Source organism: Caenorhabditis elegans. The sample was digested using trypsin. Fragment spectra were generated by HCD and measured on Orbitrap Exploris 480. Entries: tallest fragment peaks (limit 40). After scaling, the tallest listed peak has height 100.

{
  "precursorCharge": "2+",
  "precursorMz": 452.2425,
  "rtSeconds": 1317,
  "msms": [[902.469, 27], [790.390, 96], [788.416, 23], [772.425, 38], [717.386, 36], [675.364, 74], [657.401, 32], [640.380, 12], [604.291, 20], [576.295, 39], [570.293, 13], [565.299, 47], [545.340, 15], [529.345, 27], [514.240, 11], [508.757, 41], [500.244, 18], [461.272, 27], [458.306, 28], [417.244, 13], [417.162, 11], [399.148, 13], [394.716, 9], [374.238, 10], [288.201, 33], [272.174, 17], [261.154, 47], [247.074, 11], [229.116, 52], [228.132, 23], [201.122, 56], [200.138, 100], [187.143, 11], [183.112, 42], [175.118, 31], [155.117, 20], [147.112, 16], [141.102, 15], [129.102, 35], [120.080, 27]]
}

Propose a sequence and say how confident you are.
IDVDSINK, 99%

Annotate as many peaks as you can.
- y(1)-H2O, 129.102
- y(1), 147.112
- a(2), 201.122
- b(2), 229.116
- y(2), 261.154
- y(3), 374.238
- internal-DVDS, 417.162
- y(4), 461.272
- y(5), 576.295
- y(6), 675.364
- y(7), 790.390

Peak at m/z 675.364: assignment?
You are looking at y(6) at m/z 675.364, which corresponds to the last 6 residues (VDSINK), charge 1+.

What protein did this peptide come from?
Death-associated protein kinase dapk-1 (dapk-1, O44997), residues 450 to 457.

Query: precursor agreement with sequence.
From the calculated m/z, 452.2427, an error of -0.5 ppm follows.